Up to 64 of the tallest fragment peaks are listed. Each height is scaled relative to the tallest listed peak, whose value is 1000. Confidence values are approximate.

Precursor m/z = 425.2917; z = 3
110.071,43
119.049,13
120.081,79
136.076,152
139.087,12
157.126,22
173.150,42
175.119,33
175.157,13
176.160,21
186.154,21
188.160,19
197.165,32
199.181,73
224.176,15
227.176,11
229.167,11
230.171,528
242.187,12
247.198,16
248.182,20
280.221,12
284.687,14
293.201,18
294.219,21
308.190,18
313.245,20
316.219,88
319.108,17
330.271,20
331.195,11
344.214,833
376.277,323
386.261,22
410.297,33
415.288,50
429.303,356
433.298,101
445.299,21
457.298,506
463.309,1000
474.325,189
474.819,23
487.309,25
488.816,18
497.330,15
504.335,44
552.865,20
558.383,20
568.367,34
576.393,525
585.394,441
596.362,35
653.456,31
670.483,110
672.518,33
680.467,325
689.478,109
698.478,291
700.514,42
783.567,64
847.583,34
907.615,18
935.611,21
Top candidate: NIK[+229.1629]IISK[+229.1629]
Confidence: high, 90%
Chemical formula: C53[13C]8H110N12[15N]2O14
Mass error: -0.2 ppm
Matched intensity: 54%
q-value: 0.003
Protein: Pyruvate kinase PKM (PKM, P14618)
Residues: 264-270
Order not fixed by the main ion series: N1-K3
Identified fragments: 463.309 y2 | 230.171 whole tag | 576.393 y3 | 585.394 b3 | 680.467 b4-H2O | 376.277 y1 | 698.478 b4 | 670.483 a4 | 689.478 y4 | 199.181 int(II-CO) | 568.367 b3-NH3 | 445.299 y2-H2O | 558.383 y3-H2O | 293.201 b3(2+) | 284.687 b3-NH3(2+) | 227.176 int(II)

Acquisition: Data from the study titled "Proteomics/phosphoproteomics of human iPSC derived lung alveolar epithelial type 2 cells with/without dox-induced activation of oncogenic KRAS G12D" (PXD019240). The sample was prepared from Homo sapiens. The sample: strain: iPSC line with NKX2-1 GFP and SFTPC tdTomato reporters; material: iPSC-derived alveolar epithelial type 2 cells; genotype: doxycycline-inducible KRAS G12D in AAVS1; extract: whole proteome; tmt mix: doxycycline vs vehicle. Protein digestion was performed with trypsin. Measurements were performed with Q Exactive HF-X as the instrument. Fragment peaks have been charge-reduced to 1+ wherever their charge could be determined.